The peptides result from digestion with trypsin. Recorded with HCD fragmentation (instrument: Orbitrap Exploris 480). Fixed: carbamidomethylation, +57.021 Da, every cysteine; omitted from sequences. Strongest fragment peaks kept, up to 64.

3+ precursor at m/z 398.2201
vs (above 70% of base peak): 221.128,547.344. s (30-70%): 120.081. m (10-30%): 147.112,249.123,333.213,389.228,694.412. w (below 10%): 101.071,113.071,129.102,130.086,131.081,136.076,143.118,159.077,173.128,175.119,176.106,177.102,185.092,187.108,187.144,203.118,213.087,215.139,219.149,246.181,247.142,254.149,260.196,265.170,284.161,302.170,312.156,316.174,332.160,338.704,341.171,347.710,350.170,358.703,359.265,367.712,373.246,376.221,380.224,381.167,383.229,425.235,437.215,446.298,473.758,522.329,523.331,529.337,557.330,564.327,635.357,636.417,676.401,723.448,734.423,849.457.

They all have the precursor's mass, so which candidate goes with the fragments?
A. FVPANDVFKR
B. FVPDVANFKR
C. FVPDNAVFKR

Answer B: FVPDVANFKR. Matched fragment ions of the b and y series: 5 for A, 9 for B and 7 for C.

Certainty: 0.99
Fragment annotation: y(1) 175.119, y(4) 564.327, y(5) 635.357, y(6) 734.423, y(6)^2 367.712, y(7) 849.457, y(7)^2 425.235, y(8)^2 473.758, y(8)^3 316.174, b(2) 247.142, a(2) 219.149, imm. F 120.081